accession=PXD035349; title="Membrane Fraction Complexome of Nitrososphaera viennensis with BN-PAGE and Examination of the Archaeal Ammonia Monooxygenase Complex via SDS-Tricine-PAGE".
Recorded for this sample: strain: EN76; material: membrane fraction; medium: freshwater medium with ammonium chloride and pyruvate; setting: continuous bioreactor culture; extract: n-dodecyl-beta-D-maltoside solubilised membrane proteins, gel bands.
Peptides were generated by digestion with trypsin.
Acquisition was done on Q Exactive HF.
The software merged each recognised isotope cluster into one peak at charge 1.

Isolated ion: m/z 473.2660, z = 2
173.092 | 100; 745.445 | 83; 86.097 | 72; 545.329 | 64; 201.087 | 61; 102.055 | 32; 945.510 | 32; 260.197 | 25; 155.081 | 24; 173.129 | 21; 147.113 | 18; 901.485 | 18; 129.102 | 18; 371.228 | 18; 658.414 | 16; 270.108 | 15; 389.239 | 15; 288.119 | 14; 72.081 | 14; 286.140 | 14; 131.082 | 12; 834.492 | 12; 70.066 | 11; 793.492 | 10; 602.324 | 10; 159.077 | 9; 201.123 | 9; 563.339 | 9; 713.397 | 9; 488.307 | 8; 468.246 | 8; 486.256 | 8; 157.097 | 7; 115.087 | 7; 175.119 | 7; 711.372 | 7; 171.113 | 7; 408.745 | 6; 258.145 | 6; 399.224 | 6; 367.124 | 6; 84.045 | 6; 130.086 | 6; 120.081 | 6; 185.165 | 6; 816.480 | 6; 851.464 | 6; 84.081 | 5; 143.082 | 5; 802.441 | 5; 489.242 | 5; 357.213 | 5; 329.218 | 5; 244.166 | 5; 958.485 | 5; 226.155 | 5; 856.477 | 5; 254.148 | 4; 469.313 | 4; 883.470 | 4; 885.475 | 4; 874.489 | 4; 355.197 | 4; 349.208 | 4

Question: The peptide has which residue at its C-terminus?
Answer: Lysine (K)

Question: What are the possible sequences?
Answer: AESLGVELK - 0.99

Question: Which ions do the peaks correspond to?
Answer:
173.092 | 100 a2; 745.445 | 83 y7; 86.097 | 72 Imm-L/I; 545.329 | 64 y5; 201.087 | 61 b2; 102.055 | 32 Imm-E; 945.510 | 32 n/a; 260.197 | 25 y2; 155.081 | 24 n/a; 173.129 | 21 SL-CO internal; 147.113 | 18 y1; 901.485 | 18 n/a; 129.102 | 18 y1-H2O; 371.228 | 18 y3-H2O; 658.414 | 16 y6; 270.108 | 15 b3-H2O; 389.239 | 15 y3; 288.119 | 14 b3; 72.081 | 14 Imm-V; 286.140 | 14 GVE internal; 131.082 | 12 n/a; 834.492 | 12 n/a; 70.066 | 11 n/a; 793.492 | 10 n/a; 602.324 | 10 n/a; 159.077 | 9 n/a; 201.123 | 9 SL internal; 563.339 | 9 n/a; 713.397 | 9 n/a; 488.307 | 8 y4; 468.246 | 8 n/a; 486.256 | 8 n/a; 157.097 | 7 GV internal; 115.087 | 7 n/a; 175.119 | 7 n/a; 711.372 | 7 n/a; 171.113 | 7 LG internal; 408.745 | 6 n/a; 258.145 | 6 SLG internal; 399.224 | 6 LGVE internal; 367.124 | 6 n/a; 84.045 | 6 Imm-E-H2O; 130.086 | 6 y1-NH3; 120.081 | 6 n/a; 185.165 | 6 n/a; 816.480 | 6 n/a; 851.464 | 6 n/a; 84.081 | 5 Imm-K-NH3; 143.082 | 5 n/a; 802.441 | 5 n/a; 489.242 | 5 n/a; 357.213 | 5 SLGV internal; 329.218 | 5 n/a; 244.166 | 5 n/a; 958.485 | 5 n/a; 226.155 | 5 n/a; 856.477 | 5 y8-H2O; 254.148 | 4 n/a; 469.313 | 4 n/a; 883.470 | 4 n/a; 885.475 | 4 n/a; 874.489 | 4 y8; 355.197 | 4 n/a; 349.208 | 4 n/a

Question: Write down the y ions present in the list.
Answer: y1, y2, y3, y4, y5, y6, y7 and y8.